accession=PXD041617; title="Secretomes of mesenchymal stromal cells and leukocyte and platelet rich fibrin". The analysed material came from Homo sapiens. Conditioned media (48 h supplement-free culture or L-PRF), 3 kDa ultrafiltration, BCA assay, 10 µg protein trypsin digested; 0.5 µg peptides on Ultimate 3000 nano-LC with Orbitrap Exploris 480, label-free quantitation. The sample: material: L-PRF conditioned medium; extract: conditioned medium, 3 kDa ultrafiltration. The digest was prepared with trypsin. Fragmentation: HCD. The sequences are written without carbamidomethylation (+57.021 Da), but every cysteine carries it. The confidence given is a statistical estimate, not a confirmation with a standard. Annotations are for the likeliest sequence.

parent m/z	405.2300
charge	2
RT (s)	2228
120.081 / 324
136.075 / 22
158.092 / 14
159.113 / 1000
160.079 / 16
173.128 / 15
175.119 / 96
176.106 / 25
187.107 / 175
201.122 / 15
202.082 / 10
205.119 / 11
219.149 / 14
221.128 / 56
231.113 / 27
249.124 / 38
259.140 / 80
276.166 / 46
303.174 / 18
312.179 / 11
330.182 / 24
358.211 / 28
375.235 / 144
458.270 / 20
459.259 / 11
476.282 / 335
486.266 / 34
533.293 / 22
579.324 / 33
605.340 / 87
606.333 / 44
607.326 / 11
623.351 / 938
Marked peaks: 175.119 -> y1 +R, 276.166 -> y2 +T, 375.235 -> y3 +V, 476.282 -> y4 +T, 623.351 -> y5 +F, 312.179 -> y5²⁺, 187.107 -> b2 +SV, 158.092 -> y1-NH3, 259.140 -> y2-NH3, 358.211 -> y3-NH3, 458.270 -> y4-H2O, 459.259 -> y4-NH3, 605.340 -> y5-H2O, 303.174 -> y5-H2O²⁺, 159.113 -> a2, 173.128 -> TV-CO internal, 201.122 -> TV internal, 221.128 -> FT-CO internal, 231.113 -> FT-H2O internal, 249.124 -> FT internal, 120.081 -> F immonium
Potential peptides:
#1 SVFTVTR (prob. 99%)
Explained intensity: 93%; Bonds covered: 5 of 6; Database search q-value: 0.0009; From protein: Complement C1q subcomponent subunit C (C1QC, P02747); Protein positions: 120-126; Taxon: Homo sapiens